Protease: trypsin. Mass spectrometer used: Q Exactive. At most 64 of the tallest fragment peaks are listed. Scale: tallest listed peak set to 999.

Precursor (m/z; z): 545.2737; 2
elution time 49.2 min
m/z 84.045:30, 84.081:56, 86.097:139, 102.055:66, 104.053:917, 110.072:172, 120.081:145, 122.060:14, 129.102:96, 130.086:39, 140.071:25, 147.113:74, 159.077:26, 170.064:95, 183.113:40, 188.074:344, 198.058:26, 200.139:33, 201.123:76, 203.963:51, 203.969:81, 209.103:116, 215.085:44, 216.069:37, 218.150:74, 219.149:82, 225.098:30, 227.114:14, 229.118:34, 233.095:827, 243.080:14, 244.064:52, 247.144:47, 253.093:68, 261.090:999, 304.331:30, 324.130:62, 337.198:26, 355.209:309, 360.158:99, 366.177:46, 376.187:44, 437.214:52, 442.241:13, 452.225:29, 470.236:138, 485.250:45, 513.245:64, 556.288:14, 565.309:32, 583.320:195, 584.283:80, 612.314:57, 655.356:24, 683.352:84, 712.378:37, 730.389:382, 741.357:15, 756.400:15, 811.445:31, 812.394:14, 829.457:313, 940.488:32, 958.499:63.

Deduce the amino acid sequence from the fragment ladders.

The precursor, m/z 545.2737 with charge state 2+, has neutral mass 1088.533 Da.

y-ion ladder, read starting at the C-terminus, from H2O plus a proton (19.018):
y1 147.113: +128.095 = K
y2 218.150: +71.037 = A
y3 355.209: +137.059 = H
y4 470.236: +115.027 = D
y5 583.320: +113.084 = L/I
y6 730.389: +147.069 = F
y7 829.457: +99.068 = V
y8 958.499: +129.042 = E
From: last y ion; to: whole peptide (MH+); difference: 131.04 = M

The b-ion series, read from the N-terminus, with a start of 1.007 (one proton):
b2 261.090: +260.083 = a gap that could be E + M
b3 360.158: +99.068 = V

The peptide that matches is MEVFLDHAK, with a calculated mass of 1088.532 Da. The steps do not tell L from I, so the letters chosen there are not shown by the ladders.

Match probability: 0.99
Peaks accounted for:
| m/z | ion |
|---|---|
| 147.113 | y1 |
| 218.150 | y2 |
| 355.209 | y3 |
| 470.236 | y4 |
| 583.320 | y5 |
| 730.389 | y6 |
| 829.457 | y7 |
| 958.499 | y8 |
| 261.090 | b2 |
| 360.158 | b3 |
| 129.102 | y1-H2O |
| 130.086 | y1-NH3 |
| 200.139 | y2-H2O |
| 201.123 | y2-NH3 |
| 337.198 | y3-H2O |
| 452.225 | y4-H2O |
| 565.309 | y5-H2O |
| 712.378 | y6-H2O |
| 811.445 | y7-H2O |
| 940.488 | y8-H2O |
| 243.080 | b2-H2O |
| 233.095 | a2 |
| 209.103 | int. HA |
| 219.149 | int. VF-CO |
| 225.098 | int. DH-CO |
| 229.118 | int. EV |
| 247.144 | int. VF |
| 253.093 | int. DH |
| 324.130 | int. DHA |
| 366.177 | int. LDH |
| 376.187 | int. EVF |
| 437.214 | int. LDHA |
| 513.245 | int. FLDH |
| 84.045 | immonium E-H2O |
| 84.081 | immonium K-NH3 |
| 86.097 | immonium L/I |
| 102.055 | immonium E |
| 104.053 | immonium M |
| 110.072 | immonium H |
| 120.081 | immonium F |